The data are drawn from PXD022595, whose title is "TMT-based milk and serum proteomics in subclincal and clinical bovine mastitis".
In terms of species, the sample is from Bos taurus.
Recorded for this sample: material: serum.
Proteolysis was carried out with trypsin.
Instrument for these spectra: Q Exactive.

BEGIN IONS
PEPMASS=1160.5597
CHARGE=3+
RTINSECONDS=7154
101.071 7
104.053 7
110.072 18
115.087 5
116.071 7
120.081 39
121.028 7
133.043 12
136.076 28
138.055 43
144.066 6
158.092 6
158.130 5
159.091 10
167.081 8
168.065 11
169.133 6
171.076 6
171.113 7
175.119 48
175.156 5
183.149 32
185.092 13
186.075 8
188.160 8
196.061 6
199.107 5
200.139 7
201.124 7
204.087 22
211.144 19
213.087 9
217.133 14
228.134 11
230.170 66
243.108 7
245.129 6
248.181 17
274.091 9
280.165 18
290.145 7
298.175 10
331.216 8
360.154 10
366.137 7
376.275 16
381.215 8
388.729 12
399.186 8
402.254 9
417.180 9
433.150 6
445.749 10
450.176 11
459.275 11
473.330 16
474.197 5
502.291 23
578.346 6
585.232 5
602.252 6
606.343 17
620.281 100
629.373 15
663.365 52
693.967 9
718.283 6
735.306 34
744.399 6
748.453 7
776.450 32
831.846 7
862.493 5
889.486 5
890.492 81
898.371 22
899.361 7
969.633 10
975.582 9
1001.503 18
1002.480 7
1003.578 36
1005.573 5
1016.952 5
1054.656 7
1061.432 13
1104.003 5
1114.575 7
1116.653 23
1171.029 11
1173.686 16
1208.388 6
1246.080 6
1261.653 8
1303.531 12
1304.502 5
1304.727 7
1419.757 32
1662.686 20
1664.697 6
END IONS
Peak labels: 101.071 -> imm(Q) | 104.053 -> imm(M) | 120.081 -> imm(F) | 133.043 -> imm(C(cam)) | 136.076 -> imm(Y) | 158.092 -> y1-NH3 | 171.113 -> int. GI | 175.119 -> y1 | 183.149 -> int. PL-CO | 185.092 -> int. DP-CO | 199.107 -> int. TP | 200.139 -> int. IN-CO | 201.124 -> int. LS | 211.144 -> int. PL | 213.087 -> int. DP | 217.133 -> int. PF-CO | 228.134 -> int. IN | 230.170 -> tag ion | 243.108 -> int. NQ | 245.129 -> int. PF | 280.165 -> int. PLS-H2O | 290.145 -> y2 | 298.175 -> int. PLS | 331.216 -> b1 | 360.154 -> int. PFD | 402.254 -> b2 | 417.180 -> int. LGMD | 433.150 -> y3-NH3 | 450.176 -> y3 | 459.275 -> b3 | 474.197 -> int. PFDN | 578.346 -> a4 | 602.252 -> int. PFDNQ | 606.343 -> b4 | 620.281 -> y5 | 663.365 -> b5 | 718.283 -> y6-NH3 | 735.306 -> y6 | 748.453 -> a6 | 776.450 -> b6 | 831.846 -> y13^2 | 862.493 -> a7 | 890.492 -> b7 | 898.371 -> y7 | 975.582 -> a8 | 1003.578 -> b8 | 1061.432 -> y8 | 1116.653 -> b9 | 1173.686 -> b10 | 1303.531 -> y10 | 1304.727 -> b11 | 1419.757 -> b12 | 1662.686 -> y13
Peptide: [TMT6plex]-TAGFGINILGMDPLSTPFDNQYYN[Deamidated]GLC[Carbamidomethyl]DR [0.99]
Mods: a TMT 6/10/11-plex tag on the N-terminus, deamidation on N24 and carbamidomethylation on C27 | Chemical formula: C151[13C]4H232N37[15N]O49S2 | Theoretical neutral mass: 3478.6376 Da | Error: +5.6 ppm | Share of listed intensity explained: 69% | Bonds covered: 21 of 28 | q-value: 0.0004 | Protein: Complement component C9 (C9, Q3MHN2) | Residues: 153-181 | Taxon: Bos taurus | Observed mass: 3478.657 Da